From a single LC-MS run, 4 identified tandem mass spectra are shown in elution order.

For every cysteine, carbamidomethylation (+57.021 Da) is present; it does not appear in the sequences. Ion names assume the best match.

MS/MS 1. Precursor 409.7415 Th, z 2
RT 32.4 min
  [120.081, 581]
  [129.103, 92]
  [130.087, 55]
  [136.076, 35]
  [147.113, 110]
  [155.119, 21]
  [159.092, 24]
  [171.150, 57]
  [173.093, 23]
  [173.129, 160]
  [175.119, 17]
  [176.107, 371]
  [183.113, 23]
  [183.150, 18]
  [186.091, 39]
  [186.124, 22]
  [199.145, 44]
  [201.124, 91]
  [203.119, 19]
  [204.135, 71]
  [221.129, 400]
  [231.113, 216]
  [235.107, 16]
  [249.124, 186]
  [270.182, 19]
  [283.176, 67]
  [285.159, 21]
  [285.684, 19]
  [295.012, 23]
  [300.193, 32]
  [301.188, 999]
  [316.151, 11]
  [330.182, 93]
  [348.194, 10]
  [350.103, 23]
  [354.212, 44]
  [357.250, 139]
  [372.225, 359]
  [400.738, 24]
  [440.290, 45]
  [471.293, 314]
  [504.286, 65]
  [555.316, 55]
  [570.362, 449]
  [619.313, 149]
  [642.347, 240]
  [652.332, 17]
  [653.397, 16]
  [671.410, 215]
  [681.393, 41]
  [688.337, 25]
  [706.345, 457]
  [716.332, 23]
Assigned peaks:
y(1) +K	147.113
y(2) +G	204.135
y(3) +P	301.188
y(4) +A	372.225
y(5) +V	471.293
y(6) +V	570.362
y(6)^2+	285.684
y(7) +T	671.410
b(2) +FT	249.124
b(3) +V	348.194
y(1)-18	129.103
y(1)-17	130.087
y(2)-18	186.124
y(3)-18	283.176
y(4)-18	354.212
y(7)-18	653.397
b(2)-18	231.113
b(3)-18	330.182
a(2)	221.129
prec-18^2+	400.738
int VV-28	171.150
int TV-28	173.129
int TV-18	183.113
int VV	199.145
int TV	201.124
int VVA	270.182
int TVV	300.193
immonium F	120.081
Candidates: {"FTVVAPGK": "99%"}

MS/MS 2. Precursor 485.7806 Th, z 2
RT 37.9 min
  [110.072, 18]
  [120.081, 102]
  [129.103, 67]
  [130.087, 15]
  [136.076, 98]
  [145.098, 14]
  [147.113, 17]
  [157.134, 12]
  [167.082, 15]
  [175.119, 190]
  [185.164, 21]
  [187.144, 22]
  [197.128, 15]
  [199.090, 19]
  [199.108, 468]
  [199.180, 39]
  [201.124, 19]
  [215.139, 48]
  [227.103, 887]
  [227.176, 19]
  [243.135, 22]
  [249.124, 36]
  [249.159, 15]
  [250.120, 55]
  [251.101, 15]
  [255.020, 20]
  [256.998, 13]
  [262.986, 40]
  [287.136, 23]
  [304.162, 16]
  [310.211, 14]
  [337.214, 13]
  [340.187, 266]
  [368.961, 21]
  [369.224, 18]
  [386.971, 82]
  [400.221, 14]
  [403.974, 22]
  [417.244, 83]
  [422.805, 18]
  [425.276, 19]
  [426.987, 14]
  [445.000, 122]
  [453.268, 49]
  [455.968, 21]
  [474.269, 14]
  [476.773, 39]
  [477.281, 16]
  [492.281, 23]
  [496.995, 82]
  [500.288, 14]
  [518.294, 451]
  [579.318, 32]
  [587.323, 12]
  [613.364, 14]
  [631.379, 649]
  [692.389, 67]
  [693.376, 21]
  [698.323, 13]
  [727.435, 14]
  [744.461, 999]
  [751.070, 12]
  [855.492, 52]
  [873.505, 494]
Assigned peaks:
y(1) +R	175.119
y(2) +E	304.162
y(3) +L	417.244
y(4) +T	518.294
y(5) +I	631.379
y(6) +I	744.461
y(7) +E	873.505
b(2) +PE	227.103
b(3) +I	340.187
b(4) +I	453.268
y(2)-17	287.136
y(3)-17	400.221
y(4)-18	500.288
y(5)-18	613.364
y(6)-17	727.435
y(7)-18	855.492
a(2)	199.108
a(4)	425.276
prec-18^2+	476.773
int IT-28	187.144
int IT-18	197.128
int II-28	199.180
int IT	215.139
int II	227.176
int EI	243.135
Candidates: {"PEIITLER": "99%"}

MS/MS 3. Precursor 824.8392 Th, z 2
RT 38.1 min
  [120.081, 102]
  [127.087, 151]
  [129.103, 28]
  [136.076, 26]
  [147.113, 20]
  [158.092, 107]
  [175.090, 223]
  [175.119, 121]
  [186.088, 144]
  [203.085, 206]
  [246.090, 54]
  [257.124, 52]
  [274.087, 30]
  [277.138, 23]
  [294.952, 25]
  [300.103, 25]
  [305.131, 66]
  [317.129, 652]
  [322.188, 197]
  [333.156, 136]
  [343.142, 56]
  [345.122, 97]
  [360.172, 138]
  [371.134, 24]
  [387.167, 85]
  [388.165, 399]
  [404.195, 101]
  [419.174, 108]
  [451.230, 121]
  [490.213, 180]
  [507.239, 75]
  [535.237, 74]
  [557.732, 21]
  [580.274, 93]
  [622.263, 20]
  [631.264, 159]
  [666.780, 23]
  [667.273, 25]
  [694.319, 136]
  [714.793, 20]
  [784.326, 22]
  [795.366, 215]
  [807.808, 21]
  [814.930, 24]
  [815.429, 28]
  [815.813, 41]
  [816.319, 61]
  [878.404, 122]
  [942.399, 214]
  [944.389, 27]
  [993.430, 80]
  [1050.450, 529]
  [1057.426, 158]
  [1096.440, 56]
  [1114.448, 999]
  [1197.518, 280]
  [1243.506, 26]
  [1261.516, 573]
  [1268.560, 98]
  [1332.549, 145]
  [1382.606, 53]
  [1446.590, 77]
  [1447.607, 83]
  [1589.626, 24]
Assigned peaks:
y(1) +R	175.119
y(2) +F	322.188
y(3) +E	451.230
y(4) +E	580.274
y(5) +N	694.319
y(6) +T	795.366
y(7) +M(ox)	942.399
y(8) +D	1057.426
y(9) +G	1114.448
y(9)^2+	557.732
y(10) +F	1261.516
y(10)^2+	631.264
y(11) +A	1332.549
y(11)^2+	666.780
y(12) +N	1446.590
b(2) +AM	203.085
b(3) +N	317.129
b(4) +A	388.165
b(5) +F	535.237
y(1)-17	158.092
y(7)-64	878.404
y(8)-64	993.430
y(9)-64	1050.450
y(9)-18	1096.440
y(10)-64	1197.518
y(10)-18	1243.506
y(10)-18^2+	622.263
y(11)-64	1268.560
y(12)-64	1382.606
y(12)-18^2+	714.793
b(3)-17	300.103
a(2)	175.090
a(4)	360.172
a(5)	507.239
int NA	186.088
int MN	246.090
int NAF	333.156
immonium F	120.081
Candidates: {"AMNAFGDM(ox)TNEEFR": "99%"}

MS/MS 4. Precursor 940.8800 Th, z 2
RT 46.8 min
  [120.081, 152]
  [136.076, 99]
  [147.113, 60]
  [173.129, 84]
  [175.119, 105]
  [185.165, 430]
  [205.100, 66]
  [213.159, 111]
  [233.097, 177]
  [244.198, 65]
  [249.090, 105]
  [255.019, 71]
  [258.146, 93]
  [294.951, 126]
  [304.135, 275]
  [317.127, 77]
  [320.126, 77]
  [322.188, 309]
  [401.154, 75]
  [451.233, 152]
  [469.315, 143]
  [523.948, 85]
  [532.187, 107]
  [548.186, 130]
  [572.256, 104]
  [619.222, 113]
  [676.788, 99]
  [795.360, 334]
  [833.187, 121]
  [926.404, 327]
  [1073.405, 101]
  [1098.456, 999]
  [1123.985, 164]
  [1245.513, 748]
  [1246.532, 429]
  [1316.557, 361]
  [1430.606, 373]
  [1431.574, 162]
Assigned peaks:
y(1) +R	175.119
y(2) +F	322.188
y(3) +E	451.233
y(6) +TNE	795.360
y(7) +M	926.404
y(9) +GD	1098.456
y(10) +F	1245.513
y(11) +A	1316.557
y(12) +N	1430.606
b(2) +TM	233.097
b(3) +A	304.135
b(5)-17	548.186
b(6)-17	619.222
a(2)	205.100
int FGD	320.126
immonium F	120.081
Candidates: {"TMAM(ox)NAFGDMTNEEFR": "90%", "TM(ox)AMNAFGDMTNEEFR": "10%"}
Same sequence; the site is what is uncertain.

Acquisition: Derived from Homo sapiens. Fragmentation was done with HCD.